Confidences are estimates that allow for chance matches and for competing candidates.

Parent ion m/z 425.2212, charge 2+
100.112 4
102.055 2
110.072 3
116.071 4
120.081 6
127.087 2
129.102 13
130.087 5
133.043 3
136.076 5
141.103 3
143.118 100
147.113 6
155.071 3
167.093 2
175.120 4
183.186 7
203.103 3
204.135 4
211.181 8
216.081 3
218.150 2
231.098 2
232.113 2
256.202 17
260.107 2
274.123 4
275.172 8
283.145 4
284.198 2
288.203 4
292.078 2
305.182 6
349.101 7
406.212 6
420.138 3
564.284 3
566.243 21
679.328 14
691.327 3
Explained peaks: 147.113 (y1 +K), 218.150 (y2 +A), 275.172 (y3 +G), 406.212 (y4 +M), 566.243 (y5 +C[Carbamidomethyl]), 679.328 (y6 +I), 284.198 (b2 +[Carbamidomethyl]-II), 129.102 (y1-H2O), 130.087 (y1-NH3), 143.118 (a1), 256.202 (a2), 260.107 (internal MGA), 274.123 (internal IC[Carbamidomethyl]), 292.078 (internal C[Carbamidomethyl]M), 349.101 (internal C[Carbamidomethyl]MG), 420.138 (internal C[Carbamidomethyl]MGA), 133.043 (imm. C(cam))
Possible peptides:
* [Carbamidomethyl]-IIC[Carbamidomethyl]MGAK	strong
PTMs: carbamidomethylation on the N-terminus and carbamidomethylation on C3; Theoretical neutral mass: 848.4248 Da; Error: +3.5 ppm; Cleavages seen: 6 of 6; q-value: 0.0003; Measured neutral mass: 848.428 Da; Order taken from the database: none

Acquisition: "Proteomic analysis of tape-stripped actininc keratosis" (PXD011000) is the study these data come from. The origin of the sample is Homo sapiens. The study evaluates tape stripping of the stratum corneum as a non-invasive way to profile the skin proteome in actinic keratosis. Tape strips from lesional and normal skin of five patients were analysed by label-free LC-MS/MS, each in two technical replicate injections. Digestion: trypsin. Instrument: Q Exactive (fragmentation by HCD).